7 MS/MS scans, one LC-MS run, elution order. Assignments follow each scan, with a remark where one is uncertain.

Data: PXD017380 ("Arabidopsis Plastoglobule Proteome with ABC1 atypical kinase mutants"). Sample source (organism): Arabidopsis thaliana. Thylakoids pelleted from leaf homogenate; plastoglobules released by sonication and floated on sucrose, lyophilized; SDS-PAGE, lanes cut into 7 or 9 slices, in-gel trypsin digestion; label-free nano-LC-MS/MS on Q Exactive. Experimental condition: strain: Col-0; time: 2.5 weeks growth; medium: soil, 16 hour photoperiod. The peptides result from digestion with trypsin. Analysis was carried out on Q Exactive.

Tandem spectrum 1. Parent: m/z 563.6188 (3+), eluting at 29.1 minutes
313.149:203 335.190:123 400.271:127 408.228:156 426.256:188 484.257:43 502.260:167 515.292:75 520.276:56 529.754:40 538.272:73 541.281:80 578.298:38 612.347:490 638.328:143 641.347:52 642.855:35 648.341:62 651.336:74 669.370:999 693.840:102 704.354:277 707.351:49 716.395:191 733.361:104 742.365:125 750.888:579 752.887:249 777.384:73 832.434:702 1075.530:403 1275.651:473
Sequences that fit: none found

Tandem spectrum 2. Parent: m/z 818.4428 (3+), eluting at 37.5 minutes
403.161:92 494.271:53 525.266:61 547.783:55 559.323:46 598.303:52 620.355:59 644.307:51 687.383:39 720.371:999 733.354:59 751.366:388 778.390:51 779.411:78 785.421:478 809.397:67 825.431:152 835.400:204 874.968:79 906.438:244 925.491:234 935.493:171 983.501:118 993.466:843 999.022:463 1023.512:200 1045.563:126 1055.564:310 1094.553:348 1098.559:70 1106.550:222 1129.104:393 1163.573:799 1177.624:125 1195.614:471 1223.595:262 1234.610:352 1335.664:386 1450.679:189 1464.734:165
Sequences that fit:
1) VPFLFTVK(cam)QLEASGKPESFSGK 0.90
Mods: carbamidomethylation on K8 | Order taken from the database: S13-K15, P16-E17, S18-K22
Annotation:
403.161 92 none
494.271 53 none
525.266 61 y5
547.783 55 y11^2+
559.323 46 b9^2+
598.303 52 none
620.355 59 none
644.307 51 none
687.383 39 b6-H2O
720.371 999 none
733.354 59 y7-H2O
751.366 388 y7
778.390 51 none
779.411 78 b14-NH3^2+
785.421 478 y21^3+
809.397 67 none
825.431 152 y15^2+
835.400 204 none
874.968 79 y16^2+
906.438 244 none
925.491 234 y17^2+
935.493 171 none
983.501 118 none
993.466 843 none
999.022 463 y18^2+
1023.512 200 y10
1045.563 126 none
1055.564 310 y19^2+
1094.553 348 y11
1098.559 70 none
1106.550 222 none
1129.104 393 y20^2+
1163.573 799 none
1177.624 125 y21^2+
1195.614 471 none
1223.595 262 y12
1234.610 352 none
1335.664 386 none
1450.679 189 none
1464.734 165 y14

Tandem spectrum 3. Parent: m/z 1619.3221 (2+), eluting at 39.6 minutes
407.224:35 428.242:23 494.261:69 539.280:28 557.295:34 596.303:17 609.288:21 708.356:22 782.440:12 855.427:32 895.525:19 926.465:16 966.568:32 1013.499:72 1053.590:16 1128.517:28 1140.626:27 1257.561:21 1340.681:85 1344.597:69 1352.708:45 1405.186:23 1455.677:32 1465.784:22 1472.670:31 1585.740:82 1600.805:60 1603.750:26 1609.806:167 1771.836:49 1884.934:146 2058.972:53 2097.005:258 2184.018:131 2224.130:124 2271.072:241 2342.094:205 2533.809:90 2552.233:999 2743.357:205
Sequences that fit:
1) VNITEKPIASSPDLSVLQSEDSAFVDSPYK with an M+1 precursor 0.99
Mods: none | Order taken from the database: V1-T4, P12-D13, S15-V16, P28-K30
Annotation:
407.224 35 y3
428.242 23 b4
494.261 69 y4
539.280 28 b5-H2O
557.295 34 b5
596.303 17 none
609.288 21 y5
708.356 22 y6
782.440 12 b7
855.427 32 y7
895.525 19 b8
926.465 16 y8
966.568 32 b9
1013.499 72 y9
1053.590 16 b10
1128.517 28 y10
1140.626 27 b11
1257.561 21 y11
1340.681 85 y25^2+
1344.597 69 y12
1352.708 45 b13
1405.186 23 y26^2+
1455.677 32 none
1465.784 22 b14
1472.670 31 y13
1585.740 82 y14
1600.805 60 none
1603.750 26 none
1609.806 167 prec-H2O^2+
1771.836 49 y16
1884.934 146 y17
2058.972 53 none
2097.005 258 y19
2184.018 131 y20
2224.130 124 b21
2271.072 241 y21
2342.094 205 y22
2533.809 90 none
2552.233 999 y24
2743.357 205 b26

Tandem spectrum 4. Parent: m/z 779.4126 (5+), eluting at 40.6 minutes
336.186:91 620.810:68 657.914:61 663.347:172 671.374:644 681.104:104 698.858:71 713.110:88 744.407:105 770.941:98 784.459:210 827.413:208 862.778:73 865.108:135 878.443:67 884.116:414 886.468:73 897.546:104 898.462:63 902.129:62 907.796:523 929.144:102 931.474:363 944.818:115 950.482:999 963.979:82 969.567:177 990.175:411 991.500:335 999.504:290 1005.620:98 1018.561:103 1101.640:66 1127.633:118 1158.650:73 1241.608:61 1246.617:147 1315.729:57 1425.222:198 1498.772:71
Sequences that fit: no peptide assigned

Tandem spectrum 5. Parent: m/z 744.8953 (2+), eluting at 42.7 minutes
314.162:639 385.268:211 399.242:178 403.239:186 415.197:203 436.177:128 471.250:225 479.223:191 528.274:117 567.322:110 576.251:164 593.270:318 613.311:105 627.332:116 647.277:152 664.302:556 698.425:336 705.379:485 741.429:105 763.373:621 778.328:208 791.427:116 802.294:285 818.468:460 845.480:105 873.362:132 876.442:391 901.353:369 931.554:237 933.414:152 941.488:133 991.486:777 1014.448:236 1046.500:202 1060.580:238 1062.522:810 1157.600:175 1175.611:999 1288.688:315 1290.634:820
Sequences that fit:
1) AEIS(fo)ELITQLESK 0.90
Mods: formylation on S4 | Order taken from the database: A1-E2, T8-K13
Annotation:
314.162 639 none
385.268 211 none
399.242 178 none
403.239 186 none
415.197 203 none
436.177 128 none
471.250 225 none
479.223 191 none
528.274 117 none
567.322 110 none
576.251 164 none
593.270 318 none
613.311 105 none
627.332 116 none
647.277 152 none
664.302 556 none
698.425 336 none
705.379 485 y6
741.429 105 none
763.373 621 none
778.328 208 none
791.427 116 none
802.294 285 none
818.468 460 y7
845.480 105 none
873.362 132 none
876.442 391 none
901.353 369 none
931.554 237 y8
933.414 152 none
941.488 133 none
991.486 777 none
1014.448 236 none
1046.500 202 none
1060.580 238 y9
1062.522 810 none
1157.600 175 y10-H2O
1175.611 999 y10
1288.688 315 y11
1290.634 820 none

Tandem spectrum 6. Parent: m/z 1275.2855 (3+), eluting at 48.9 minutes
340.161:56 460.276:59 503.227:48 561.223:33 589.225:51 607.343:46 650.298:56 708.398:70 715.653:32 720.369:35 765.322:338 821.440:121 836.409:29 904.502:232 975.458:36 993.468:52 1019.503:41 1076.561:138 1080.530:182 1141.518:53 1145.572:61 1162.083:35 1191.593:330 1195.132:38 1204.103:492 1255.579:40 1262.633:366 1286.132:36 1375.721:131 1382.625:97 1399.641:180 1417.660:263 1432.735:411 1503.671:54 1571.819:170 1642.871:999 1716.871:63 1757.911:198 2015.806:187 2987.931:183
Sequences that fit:
1) INGLDGVGEGNDLYPGGQYFDPLGLADD(cam)PVTFAELK 0.40
Annotation:
340.161 56 internal PGGQ
460.276 59 y4
503.227 48 internal PGGQY
561.223 33 none
589.225 51 none
607.343 46 y5
650.298 56 internal PGGQYF
708.398 70 y6
715.653 32 none
720.369 35 none
765.322 338 none
821.440 121 none
836.409 29 none
904.502 232 y8
975.458 36 none
993.468 52 none
1019.503 41 none
1076.561 138 y9
1080.530 182 none
1141.518 53 b12
1145.572 61 none
1162.083 35 none
1191.593 330 y10
1195.132 38 none
1204.103 492 y22^2+
1255.579 40 none
1262.633 366 y11
1286.132 36 none
1375.721 131 y12
1382.625 97 none
1399.641 180 b14-H2O
1417.660 263 b14
1432.735 411 y13
1503.671 54 none
1571.819 170 none
1642.871 999 y15
1716.871 63 none
1757.911 198 y16
2015.806 187 none
2987.931 183 none

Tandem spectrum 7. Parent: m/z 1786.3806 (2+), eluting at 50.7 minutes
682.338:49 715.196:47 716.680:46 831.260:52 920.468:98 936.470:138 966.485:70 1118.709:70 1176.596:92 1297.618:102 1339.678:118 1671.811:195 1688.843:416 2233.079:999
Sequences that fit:
1) IGGGPLGEGLDPLYPGGAFDPLNLAEDP(ox)EAFSELK 0.35
Annotation:
682.338 49 none
715.196 47 none
716.680 46 none
831.260 52 none
920.468 98 none
936.470 138 y8
966.485 70 b11
1118.709 70 none
1176.596 92 none
1297.618 102 none
1339.678 118 b14
1671.811 195 y15-NH3
1688.843 416 y15
2233.079 999 y21